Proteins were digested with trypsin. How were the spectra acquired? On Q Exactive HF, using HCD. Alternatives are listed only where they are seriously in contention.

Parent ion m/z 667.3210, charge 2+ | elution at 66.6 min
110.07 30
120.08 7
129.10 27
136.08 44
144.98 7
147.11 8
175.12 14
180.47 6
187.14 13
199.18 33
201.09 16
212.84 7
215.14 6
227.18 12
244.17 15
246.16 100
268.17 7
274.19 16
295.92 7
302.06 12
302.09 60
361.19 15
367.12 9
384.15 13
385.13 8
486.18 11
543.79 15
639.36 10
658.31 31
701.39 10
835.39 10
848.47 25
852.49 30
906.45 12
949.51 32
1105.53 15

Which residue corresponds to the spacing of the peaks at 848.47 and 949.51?
Here the gap is 101.04, a match for threonine (T) with its residue mass of 101.05.

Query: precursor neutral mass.
Neutral mass: 1332.627 Da; formula: (m/z − 1.00728) × 2.

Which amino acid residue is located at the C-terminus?
Arginine, symbol R.

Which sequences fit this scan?
1. C(+57.02)SHTFNLLDAR | 99%

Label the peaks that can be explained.
y2 = 246.16; internal LL-CO = 199.18; y8 = 949.51; precursor-H2O 2+ = 658.31; imm H = 110.07; y7 = 848.47; y9 2+ = 543.79; y1 = 175.12; internal LL = 227.18; b4 = 486.18; y6 = 701.39; b3-H2O = 367.12; b3 = 385.13; imm F = 120.08

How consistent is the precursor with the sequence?
Theory gives m/z 667.3195; the error is then +2.2 ppm.

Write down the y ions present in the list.
y1, y2, y6, y7, y8 and y9.